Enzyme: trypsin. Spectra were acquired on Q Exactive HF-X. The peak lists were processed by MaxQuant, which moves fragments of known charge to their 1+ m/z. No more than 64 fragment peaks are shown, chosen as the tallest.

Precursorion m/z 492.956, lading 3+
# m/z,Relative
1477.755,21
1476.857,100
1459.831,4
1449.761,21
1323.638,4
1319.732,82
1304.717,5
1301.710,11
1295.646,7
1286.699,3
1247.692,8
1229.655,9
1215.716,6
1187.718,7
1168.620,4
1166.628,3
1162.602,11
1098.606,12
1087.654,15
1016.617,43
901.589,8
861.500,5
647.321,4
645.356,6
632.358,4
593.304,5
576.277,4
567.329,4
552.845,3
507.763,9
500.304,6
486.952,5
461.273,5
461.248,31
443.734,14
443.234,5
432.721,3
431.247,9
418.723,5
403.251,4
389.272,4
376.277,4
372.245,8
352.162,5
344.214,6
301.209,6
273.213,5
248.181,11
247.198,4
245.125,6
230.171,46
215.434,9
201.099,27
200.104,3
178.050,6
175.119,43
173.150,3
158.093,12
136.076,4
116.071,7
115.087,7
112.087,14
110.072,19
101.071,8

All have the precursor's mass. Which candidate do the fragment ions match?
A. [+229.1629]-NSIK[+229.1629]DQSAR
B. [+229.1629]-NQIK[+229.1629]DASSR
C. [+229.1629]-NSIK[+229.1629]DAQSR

(C)
For the b and y ions, the match counts are 8 for A, 4 for B and 10 for C.

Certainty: very high, 99%
Annotation:
- 101.071: Q immonium
- 112.087: R-NH3 immonium
- 158.093: y1-NH3
- 175.119: y1
- 230.171: cleaved tag
- 245.125: y2-NH3
- 344.214: b1
- 403.251: a2
- 431.247: b2
- 443.234: y4-H2O
- 461.248: y4
- 486.952: prec-H2O^3
- 500.304: b5-NH3^2
- 567.329: y8^2
- 576.277: y5
- 901.589: b4
- 1016.617: b5
- 1087.654: b6
- 1187.718: a7
- 1215.716: b7
- 1476.857: prec